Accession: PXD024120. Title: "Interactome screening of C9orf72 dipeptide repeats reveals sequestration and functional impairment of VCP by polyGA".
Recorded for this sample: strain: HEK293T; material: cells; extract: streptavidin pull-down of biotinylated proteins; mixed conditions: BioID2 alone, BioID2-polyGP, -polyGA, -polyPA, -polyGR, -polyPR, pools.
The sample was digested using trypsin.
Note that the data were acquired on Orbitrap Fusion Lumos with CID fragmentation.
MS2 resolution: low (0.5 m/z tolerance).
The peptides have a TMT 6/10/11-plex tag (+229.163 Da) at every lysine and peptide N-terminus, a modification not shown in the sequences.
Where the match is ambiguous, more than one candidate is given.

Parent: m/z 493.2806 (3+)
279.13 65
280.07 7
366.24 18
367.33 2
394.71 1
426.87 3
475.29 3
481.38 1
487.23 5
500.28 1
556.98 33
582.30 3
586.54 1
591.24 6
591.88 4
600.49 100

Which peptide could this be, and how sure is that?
{"HYTIAALLSPY": "99%"}

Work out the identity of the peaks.
y2+ (279.13); y3+ (366.24); b8++ (556.98); b9++ (600.49)

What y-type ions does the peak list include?
y2 and y3.

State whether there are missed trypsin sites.
No site was missed.

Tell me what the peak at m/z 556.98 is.
m/z 556.98 is identified as b8++, representing the first 8 residues (HYTIAALL), charge 2+.